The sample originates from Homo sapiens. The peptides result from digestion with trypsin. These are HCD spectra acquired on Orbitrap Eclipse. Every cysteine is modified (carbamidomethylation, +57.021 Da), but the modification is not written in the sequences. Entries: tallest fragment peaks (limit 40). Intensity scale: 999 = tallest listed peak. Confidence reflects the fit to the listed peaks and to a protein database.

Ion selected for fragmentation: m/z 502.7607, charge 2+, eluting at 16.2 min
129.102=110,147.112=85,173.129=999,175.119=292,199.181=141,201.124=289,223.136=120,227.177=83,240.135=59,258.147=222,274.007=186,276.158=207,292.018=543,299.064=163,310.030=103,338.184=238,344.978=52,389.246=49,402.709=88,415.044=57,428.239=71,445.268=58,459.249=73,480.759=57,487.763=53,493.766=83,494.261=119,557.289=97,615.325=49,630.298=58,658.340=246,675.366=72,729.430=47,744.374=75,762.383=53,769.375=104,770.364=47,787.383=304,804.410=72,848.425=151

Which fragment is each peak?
{"175.119": "y1", "445.268": "y3", "675.366": "y5", "338.184": "y5 2+", "804.410": "y6", "402.709": "y6 2+", "459.249": "y7 2+", "201.124": "b2", "428.239": "y3-NH3", "557.289": "y4-NH3", "658.340": "y5-NH3", "787.383": "y6-NH3", "173.129": "a2", "493.766": "precursor-H2O 2+", "494.261": "precursor-NH3 2+"}

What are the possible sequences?
SLETENRR
Estimated probability: 99%
Other candidates: none

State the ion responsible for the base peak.
The m/z 173.129 peak is a2, meaning the first 2 residues (SL), charge 1+, minus CO.

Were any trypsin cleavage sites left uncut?
It contains 1, located after R7.